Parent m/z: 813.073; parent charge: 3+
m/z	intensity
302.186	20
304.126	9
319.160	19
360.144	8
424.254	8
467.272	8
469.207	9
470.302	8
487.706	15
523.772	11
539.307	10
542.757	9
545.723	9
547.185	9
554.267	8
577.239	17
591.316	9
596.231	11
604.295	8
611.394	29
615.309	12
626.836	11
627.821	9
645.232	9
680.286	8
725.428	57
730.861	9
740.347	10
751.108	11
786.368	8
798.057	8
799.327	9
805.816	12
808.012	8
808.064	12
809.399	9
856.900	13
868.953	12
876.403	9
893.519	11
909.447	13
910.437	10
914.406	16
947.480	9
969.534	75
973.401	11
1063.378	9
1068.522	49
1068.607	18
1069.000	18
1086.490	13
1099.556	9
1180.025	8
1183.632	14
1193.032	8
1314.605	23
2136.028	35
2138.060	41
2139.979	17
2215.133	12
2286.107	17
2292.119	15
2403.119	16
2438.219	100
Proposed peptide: (+26.02)-KFPVLNPATEEVIC(+57.02)HVEEGDK
Confidence: leaning, 80%
Measured neutral mass: 2436.197 Da
Fragment matches:
302.186	20	b2+
304.126	9	unassigned
319.160	19	y3+
360.144	8	unassigned
424.254	8	internal PVLN
467.272	8	unassigned
469.207	9	unassigned
470.302	8	unassigned
487.706	15	unassigned
523.772	11	unassigned
539.307	10	unassigned
542.757	9	unassigned
545.723	9	unassigned
547.185	9	unassigned
554.267	8	unassigned
577.239	17	y5+
591.316	9	unassigned
596.231	11	unassigned
604.295	8	unassigned
611.394	29	b5+
615.309	12	unassigned
626.836	11	b11++
627.821	9	unassigned
645.232	9	unassigned
680.286	8	unassigned
725.428	57	b6+
730.861	9	unassigned
740.347	10	unassigned
751.108	11	unassigned
786.368	8	unassigned
798.057	8	unassigned
799.327	9	unassigned
805.816	12	unassigned
808.012	8	unassigned
808.064	12	unassigned
809.399	9	unassigned
856.900	13	y15++
868.953	12	unassigned
876.403	9	unassigned
893.519	11	b8+
909.447	13	unassigned
910.437	10	unassigned
914.406	16	unassigned
947.480	9	unassigned
969.534	75	unassigned
973.401	11	y8+
1063.378	9	unassigned
1068.522	49	y19++
1068.607	18	unassigned
1069.000	18	unassigned
1086.490	13	y9+
1099.556	9	unassigned
1180.025	8	unassigned
1183.632	14	unassigned
1193.032	8	unassigned
1314.605	23	y11+
2136.028	35	y19+
2138.060	41	unassigned
2139.979	17	unassigned
2215.133	12	unassigned
2286.107	17	unassigned
2292.119	15	unassigned
2403.119	16	unassigned
2438.219	100	unassigned

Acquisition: Organism(s): Mus musculus. The sample: material: sperm from caudal epididymis; time: 8 weeks old; multiplexed genotypes: Tmem232 knockout and wild type. Digest: trypsin. Instrument | timsTOF Pro. Multiply charged fragments may be listed at their singly charged m/z, since the data were charge-deconvoluted.